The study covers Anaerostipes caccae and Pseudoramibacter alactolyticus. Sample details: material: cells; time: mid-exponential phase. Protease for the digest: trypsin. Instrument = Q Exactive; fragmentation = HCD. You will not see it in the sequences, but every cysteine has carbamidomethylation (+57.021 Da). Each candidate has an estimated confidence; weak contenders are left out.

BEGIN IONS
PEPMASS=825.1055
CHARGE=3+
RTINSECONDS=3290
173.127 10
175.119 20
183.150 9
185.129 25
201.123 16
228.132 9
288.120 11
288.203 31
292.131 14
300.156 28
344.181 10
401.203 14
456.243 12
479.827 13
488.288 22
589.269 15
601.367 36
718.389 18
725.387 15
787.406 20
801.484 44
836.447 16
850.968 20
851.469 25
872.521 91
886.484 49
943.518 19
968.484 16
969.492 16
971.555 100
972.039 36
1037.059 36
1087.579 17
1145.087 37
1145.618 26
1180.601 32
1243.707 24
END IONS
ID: IADTMGLAGKDDGEKVASLIAELR (99%)
Modifications: none | Molecular formula: C105H181N29O37S | Monoisotopic mass: 2472.2894 Da | Mass error: +2.1 ppm | Backbone bonds with an ion: 13 of 23 | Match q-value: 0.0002 | From protein: Alcohol dehydrogenase, iron-dependent (HMP0721_2053, E6MJ68) | Protein's organism: Pseudoramibacter alactolyticus | Order taken from the database: M5-G6, G9-V16, S18-L19, A21-E22
Fragment matches: 872.521 y8+, 886.484 y17++, 801.484 y7+, 1145.087 y22++, 1037.059 y20++, 601.367 y5+, 1180.601 y23++, 288.203 y2+, 300.156 b3+, 185.129 b2+, 851.469 y16++ isotope, 488.288 y4+, 175.119 y1+, 787.406 y23+++, 850.968 y16++, 1087.579 y21++, 201.123 internal SL, 589.269 b6+, 725.387 y21+++, 401.203 b4+, 288.120 internal ADT, 173.127 internal SL-CO